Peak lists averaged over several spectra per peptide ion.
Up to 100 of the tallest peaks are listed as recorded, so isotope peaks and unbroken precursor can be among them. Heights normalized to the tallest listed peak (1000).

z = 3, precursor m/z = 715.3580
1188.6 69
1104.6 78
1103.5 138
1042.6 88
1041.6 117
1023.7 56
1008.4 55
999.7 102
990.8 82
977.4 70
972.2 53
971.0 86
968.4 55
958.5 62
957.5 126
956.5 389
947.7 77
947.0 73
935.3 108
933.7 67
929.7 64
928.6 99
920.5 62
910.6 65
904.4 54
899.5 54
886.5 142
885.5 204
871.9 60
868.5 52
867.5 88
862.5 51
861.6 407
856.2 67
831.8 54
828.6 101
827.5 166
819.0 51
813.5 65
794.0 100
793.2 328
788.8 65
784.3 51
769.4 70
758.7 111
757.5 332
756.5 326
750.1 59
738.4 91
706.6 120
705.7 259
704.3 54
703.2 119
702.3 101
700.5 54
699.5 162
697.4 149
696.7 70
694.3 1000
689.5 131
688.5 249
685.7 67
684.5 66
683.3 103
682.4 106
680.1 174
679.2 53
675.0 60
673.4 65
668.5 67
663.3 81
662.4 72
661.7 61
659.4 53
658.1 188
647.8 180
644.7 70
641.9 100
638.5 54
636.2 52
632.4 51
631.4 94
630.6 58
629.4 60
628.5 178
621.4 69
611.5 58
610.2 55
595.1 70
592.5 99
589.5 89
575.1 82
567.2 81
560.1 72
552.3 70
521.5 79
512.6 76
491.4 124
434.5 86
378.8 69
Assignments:
m/z 491.4: y5
m/z 521.5: b10²⁺
m/z 628.5: y6
m/z 629.4: y6+i
m/z 631.4: b6
m/z 632.4: b6+i
m/z 659.4: y13²⁺
m/z 682.4: y7-NH3
m/z 699.5: y7
m/z 700.5: y7+i
m/z 756.5: y8
m/z 757.5: y15²⁺
m/z 793.2: y16²⁺
m/z 827.5: b8 or b16²⁺
m/z 861.6: y17²⁺
m/z 867.5: y9-H2O
m/z 885.5: y9
m/z 886.5: y9+i
m/z 899.5: b18²⁺
m/z 928.6: b9
m/z 929.7: b9+i
m/z 935.3: y18²⁺
m/z 956.5: y10
m/z 957.5: y10+i
m/z 990.8: b20-H2O²⁺
m/z 999.7: b20²⁺
m/z 1041.6: b10
m/z 1042.6: b10+i
m/z 1103.5: y11
m/z 1104.6: y11+i
m/z 1188.6: b11
Match: GM(ox)AFHAPVTLFAEGAHGSLSK
Reliability: 99%
Mods: oxidation on M2; Share of listed intensity explained: 40%; From protein: Probable electron transfer flavoprotein-ubiquinone oxidoreductase, mitochondrial (SPAC20G8.04c, P87111); Protein positions: 254-274; Order not shown by the fragments: G1-A3, P7-V8, G17-S18, L19-S20

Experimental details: Origin (species): Schizosaccharomyces pombe. Precursors were fragmented using CID. Low-resolution MS/MS; allow 0.5 m/z on fragment masses.